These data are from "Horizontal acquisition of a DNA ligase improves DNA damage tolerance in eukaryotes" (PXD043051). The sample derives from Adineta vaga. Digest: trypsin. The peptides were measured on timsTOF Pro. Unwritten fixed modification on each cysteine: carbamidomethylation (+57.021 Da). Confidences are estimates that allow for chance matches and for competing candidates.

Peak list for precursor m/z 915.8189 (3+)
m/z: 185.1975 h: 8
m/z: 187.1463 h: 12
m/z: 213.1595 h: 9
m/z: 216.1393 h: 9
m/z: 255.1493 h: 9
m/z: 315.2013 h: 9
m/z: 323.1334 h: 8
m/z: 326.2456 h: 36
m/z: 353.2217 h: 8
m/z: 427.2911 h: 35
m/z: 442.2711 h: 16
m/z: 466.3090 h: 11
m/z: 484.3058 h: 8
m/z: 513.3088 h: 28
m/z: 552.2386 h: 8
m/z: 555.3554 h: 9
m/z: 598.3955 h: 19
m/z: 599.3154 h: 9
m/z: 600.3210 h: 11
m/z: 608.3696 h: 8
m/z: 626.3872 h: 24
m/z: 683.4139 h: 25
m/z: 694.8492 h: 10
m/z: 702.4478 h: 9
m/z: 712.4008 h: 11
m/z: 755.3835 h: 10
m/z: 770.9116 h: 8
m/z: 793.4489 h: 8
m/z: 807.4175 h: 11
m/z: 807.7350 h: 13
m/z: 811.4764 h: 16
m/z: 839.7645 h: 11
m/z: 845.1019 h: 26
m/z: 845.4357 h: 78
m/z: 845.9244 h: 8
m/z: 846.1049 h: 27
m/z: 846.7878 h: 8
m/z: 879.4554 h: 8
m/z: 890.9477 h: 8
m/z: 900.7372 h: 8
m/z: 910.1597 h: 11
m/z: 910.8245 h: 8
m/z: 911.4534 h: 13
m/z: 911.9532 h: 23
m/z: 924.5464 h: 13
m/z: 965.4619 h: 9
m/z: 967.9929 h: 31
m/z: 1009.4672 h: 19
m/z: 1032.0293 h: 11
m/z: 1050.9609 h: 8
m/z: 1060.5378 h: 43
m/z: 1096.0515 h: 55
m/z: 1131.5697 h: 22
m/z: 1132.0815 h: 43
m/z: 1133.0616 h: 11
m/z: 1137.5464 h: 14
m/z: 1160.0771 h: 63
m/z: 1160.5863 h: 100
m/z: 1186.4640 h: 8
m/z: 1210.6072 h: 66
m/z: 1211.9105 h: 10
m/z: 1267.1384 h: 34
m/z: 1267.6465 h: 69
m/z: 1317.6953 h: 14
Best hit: IVITGAAGQIAYSLIHQICNGDVFGK
Confidence in the match: fairly high
Mods: only the fixed ones
Fragment assignments:
- 1009.4672: y(9)
- 1137.5464: y(10)
- 911.4534: y(16)(2+)
- 967.9929: y(17)(2+)
- 1032.0293: y(18)(2+)
- 1060.5378: y(19)(2+)
- 1096.0515: y(20)(2+)
- 1131.5697: y(21)(2+)
- 1160.0771: y(22)(2+)
- 1210.6072: y(23)(2+)
- 1267.1384: y(24)(2+)
- 845.1019: y(24)(3+)
- 213.1595: b(2)
- 326.2456: b(3)
- 427.2911: b(4)
- 484.3058: b(5)
- 555.3554: b(6)
- 626.3872: b(7)
- 683.4139: b(8)
- 811.4764: b(9)
- 924.5464: b(10)
- 466.3090: b(5)-H2O
- 608.3696: b(7)-H2O
- 793.4489: b(9)-H2O
- 598.3955: a(7)
- 910.1597: prec-NH3(3+)
- 911.9532: y(16)(2+) M+1
- 1160.5863: y(22)(2+) M+1
- 1267.6465: y(24)(2+) M+1